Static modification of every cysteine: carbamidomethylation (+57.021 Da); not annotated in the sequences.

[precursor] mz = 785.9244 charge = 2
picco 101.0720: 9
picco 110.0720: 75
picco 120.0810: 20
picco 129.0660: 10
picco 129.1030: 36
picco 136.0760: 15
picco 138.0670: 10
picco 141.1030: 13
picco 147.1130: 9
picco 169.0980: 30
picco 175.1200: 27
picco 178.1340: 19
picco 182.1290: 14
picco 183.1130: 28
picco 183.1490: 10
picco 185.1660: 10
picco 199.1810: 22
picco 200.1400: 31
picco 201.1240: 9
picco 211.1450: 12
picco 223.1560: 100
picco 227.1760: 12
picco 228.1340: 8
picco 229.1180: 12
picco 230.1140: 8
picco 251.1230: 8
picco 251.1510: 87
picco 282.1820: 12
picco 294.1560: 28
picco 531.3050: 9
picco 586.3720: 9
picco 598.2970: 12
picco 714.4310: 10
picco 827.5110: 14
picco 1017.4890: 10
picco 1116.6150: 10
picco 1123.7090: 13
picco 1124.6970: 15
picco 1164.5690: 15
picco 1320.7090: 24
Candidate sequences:
1. HLPAIAAWINEHAK - toss-up
Precursor neutral mass: 1569.834 Da
Peak identities: 147.1130 y1 | 598.2970 y5 | 1320.7090 y12 | 251.1510 b2 | 129.1030 y1-H2O | 200.1400 y2-H2O | 201.1240 y2-NH3 | 223.1560 a2 | 282.1820 int(LPA) | 110.0720 immonium H

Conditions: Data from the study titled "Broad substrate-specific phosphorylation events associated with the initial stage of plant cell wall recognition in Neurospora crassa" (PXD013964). Organism: Neurospora crassa. The sample: strain: FGSC 2489; genotype: wild type; medium: Vogel's salts, pre-grown on 2% sucrose; treatment: cellobiose; dose: 0.5%; time: 2 minute. Proteins were proteolysed with trypsin. These spectra were measured on Q Exactive.